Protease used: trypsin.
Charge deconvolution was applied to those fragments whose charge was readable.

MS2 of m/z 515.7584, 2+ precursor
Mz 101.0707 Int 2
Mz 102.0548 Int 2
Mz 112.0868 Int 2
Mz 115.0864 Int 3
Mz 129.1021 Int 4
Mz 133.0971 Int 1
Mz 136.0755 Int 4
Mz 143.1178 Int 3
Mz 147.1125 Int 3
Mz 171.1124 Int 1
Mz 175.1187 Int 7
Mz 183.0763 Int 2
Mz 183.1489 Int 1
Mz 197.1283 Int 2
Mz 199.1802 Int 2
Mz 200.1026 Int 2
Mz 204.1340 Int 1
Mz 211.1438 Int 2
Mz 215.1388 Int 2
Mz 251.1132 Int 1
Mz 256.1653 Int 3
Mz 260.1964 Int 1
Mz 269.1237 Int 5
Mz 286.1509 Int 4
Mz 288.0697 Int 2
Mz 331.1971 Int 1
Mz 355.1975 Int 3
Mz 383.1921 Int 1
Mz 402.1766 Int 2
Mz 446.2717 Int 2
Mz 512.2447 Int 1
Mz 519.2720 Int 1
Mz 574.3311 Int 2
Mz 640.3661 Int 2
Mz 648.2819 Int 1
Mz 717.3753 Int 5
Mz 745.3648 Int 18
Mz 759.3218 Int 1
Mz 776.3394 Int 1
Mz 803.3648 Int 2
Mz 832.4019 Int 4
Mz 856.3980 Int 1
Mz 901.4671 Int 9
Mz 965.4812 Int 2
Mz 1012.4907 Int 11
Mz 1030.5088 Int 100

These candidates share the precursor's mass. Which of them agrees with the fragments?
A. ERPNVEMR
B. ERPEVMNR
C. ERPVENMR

Answer B: ERPEVMNR. Matched b and y ion counts: 5 for A, 7 for B and 5 for C.

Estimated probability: 0.95
Interpreted peaks:
y1: 175.1187
y4: 519.2720
y6: 745.3648
y7: 901.4671
b2: 286.1509
b4: 512.2447
b7: 856.3980
b2-NH3: 269.1237
a1: 102.0548
precursor: 1030.5088
Imm-R-NH3: 112.0868